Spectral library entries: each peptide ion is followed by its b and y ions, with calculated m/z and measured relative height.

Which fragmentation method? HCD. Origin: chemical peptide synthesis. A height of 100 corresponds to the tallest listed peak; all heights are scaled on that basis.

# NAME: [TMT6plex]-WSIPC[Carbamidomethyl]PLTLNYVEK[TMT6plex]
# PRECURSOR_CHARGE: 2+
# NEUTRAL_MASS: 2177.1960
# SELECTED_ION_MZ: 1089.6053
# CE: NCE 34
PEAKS
376.276 32 = y1, 416.250 25 = b1, 503.282 84 = b2
505.318 22 = y2, 604.387 13 = y3, 616.366 100 = b3
653.384 5 = y9++, 713.418 2 = b4, 767.450 15 = y4
781.926 7 = y11++, 838.468 3 = y12++, 873.449 14 = b5
881.493 19 = y5, 994.577 10 = y6, 1083.586 7 = b7
1095.625 10 = y7, 1184.634 6 = b8, 1297.718 3 = b9
1305.762 26 = y9, 1411.760 3 = b10, 1465.792 5 = y10
1562.845 57 = y11, 1673.892 3 = b12, 1762.961 4 = y13
END

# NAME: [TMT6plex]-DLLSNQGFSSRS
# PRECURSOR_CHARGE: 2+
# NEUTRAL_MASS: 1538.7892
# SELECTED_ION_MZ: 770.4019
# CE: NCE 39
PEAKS
262.151 7 = y2, 345.197 100 = b1, 349.183 8 = y3
436.215 7 = y4, 458.281 53 = b2, 571.365 43 = b3
583.283 2 = y5, 658.397 21 = b4, 717.881 10 = b11++
768.363 6 = y7, 772.440 15 = b5, 882.406 11 = y8
900.499 10 = b6, 957.520 17 = b7, 969.438 22 = y9
1082.522 15 = y10, 1104.589 4 = b8, 1195.607 27 = y11
1278.653 2 = b10
END

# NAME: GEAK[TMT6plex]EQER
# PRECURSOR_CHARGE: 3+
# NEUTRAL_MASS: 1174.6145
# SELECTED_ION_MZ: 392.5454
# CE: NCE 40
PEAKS
175.119 100 = y1, 187.071 93 = b2, 258.108 11 = b3
304.162 23 = y2, 432.220 36 = y3, 459.764 24 = y5++
495.283 33 = y6++, 561.263 45 = y4, 615.366 10 = b4
END

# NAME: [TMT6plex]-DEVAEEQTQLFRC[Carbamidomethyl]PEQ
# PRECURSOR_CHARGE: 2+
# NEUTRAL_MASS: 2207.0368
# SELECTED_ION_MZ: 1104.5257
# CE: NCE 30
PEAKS
147.076 6 = y1, 345.197 55 = b1, 373.172 30 = y3
474.240 72 = b2, 533.202 24 = y4, 573.308 53 = b3
644.345 39 = b4, 689.304 30 = y5, 773.388 45 = b5
836.372 24 = y6, 838.428 38 = b12++, 902.430 31 = b6
918.443 39 = b13++, 949.456 16 = y7, 966.970 6 = b14++
1030.489 24 = b7, 1031.491 100 = b15++, 1077.515 14 = y8
1131.537 11 = b8, 1178.562 20 = y9, 1259.595 17 = b9
1306.621 21 = y10, 1372.679 17 = b10, 1435.663 18 = y11
1519.748 6 = b11, 1564.706 12 = y12, 1635.743 22 = y13
1675.849 6 = b12, 1734.812 8 = y14, 1863.854 9 = y15
END

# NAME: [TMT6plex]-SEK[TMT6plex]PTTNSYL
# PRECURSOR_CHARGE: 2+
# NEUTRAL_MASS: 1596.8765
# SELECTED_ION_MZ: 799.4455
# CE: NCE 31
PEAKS
295.165 6 = y2, 317.202 6 = b1, 446.245 14 = b2
501.305 10 = b5++, 551.829 16 = b6++, 608.851 54 = b7++
652.367 100 = b8++, 733.898 74 = b9++, 795.388 8 = y7
803.503 16 = b3, 1001.603 2 = b5, 1102.651 2 = b6
1152.646 6 = y8, 1216.694 2 = b7, 1281.689 2 = y9
1303.726 1 = b8
END

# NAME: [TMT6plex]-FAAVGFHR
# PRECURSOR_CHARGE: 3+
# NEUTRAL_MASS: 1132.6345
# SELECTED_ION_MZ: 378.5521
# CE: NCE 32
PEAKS
156.593 7 = y2++, 175.119 27 = y1, 230.127 6 = y3++
258.638 9 = y4++, 308.172 2 = y5++, 312.178 21 = y2
377.239 25 = b1, 448.276 83 = b2, 459.246 13 = y3
516.268 84 = y4, 519.313 100 = b3, 615.336 11 = y5
618.381 4 = b4, 675.403 7 = b5, 686.373 2 = y6
END

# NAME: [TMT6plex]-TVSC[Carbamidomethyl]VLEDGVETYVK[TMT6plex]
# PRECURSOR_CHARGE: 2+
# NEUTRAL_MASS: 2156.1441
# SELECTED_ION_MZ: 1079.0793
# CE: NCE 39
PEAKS
331.218 72 = b1, 376.276 100 = y1, 430.286 49 = b2
475.344 45 = y2, 517.318 37 = b3, 638.407 32 = y3
677.349 72 = b4, 739.455 38 = y4, 776.417 63 = b5
868.498 31 = y5, 889.501 35 = b6, 967.566 14 = y6
1018.544 35 = b7, 1024.588 58 = y7, 1133.571 51 = b8
1139.615 14 = y8, 1190.592 24 = b9, 1268.657 17 = y9
1289.661 14 = b10, 1381.741 14 = y10, 1418.703 8 = b11
END

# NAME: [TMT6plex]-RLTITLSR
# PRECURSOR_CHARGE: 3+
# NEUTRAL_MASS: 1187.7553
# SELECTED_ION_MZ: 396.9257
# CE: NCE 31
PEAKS
175.119 47 = y1, 188.121 2 = y3++, 193.639 32 = b1++
238.645 6 = y4++, 250.181 4 = b2++, 262.151 24 = y2
300.705 13 = b3++, 357.247 7 = b4++, 375.235 39 = y3
386.271 7 = b1, 407.771 38 = b5++, 464.313 29 = b6++
476.283 100 = y4, 507.829 28 = b7++, 589.367 24 = y5
600.403 2 = b3, 690.414 12 = y6, 713.487 2 = b4
803.499 8 = y7, 814.535 6 = b5, 927.619 1 = b6
END

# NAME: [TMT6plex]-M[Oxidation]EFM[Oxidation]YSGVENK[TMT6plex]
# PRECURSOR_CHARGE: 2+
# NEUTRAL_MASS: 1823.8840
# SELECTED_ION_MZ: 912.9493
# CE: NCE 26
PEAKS
376.276 96 = y1, 377.206 51 = b1, 490.319 100 = y2
506.248 45 = b2, 619.361 67 = y3, 653.317 31 = b3
718.430 8 = y4, 775.451 72 = y5, 800.352 26 = b4
862.483 69 = y6, 963.415 19 = b5, 1025.547 60 = y7
1050.447 17 = b6, 1172.582 20 = y8, 1206.537 13 = b8
1319.650 28 = y9, 1335.580 18 = b9, 1448.693 26 = y10
END

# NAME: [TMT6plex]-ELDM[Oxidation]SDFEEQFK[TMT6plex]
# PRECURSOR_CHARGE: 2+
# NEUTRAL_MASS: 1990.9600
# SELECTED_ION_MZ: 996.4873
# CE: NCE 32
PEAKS
359.213 46 = b1, 376.276 43 = y1, 472.297 23 = b2
523.344 31 = y2, 587.324 100 = b3, 651.403 27 = y3
734.359 5 = b4, 780.445 23 = y4, 821.391 3 = b5
909.488 12 = y5, 936.418 18 = b6, 1056.556 47 = y6
1083.487 4 = b7, 1171.583 15 = y7, 1212.529 6 = b8
1258.615 16 = y8, 1405.651 18 = y9, 1469.630 5 = b10
1520.678 3 = y10, 1616.699 3 = b11, 1633.762 3 = y11
END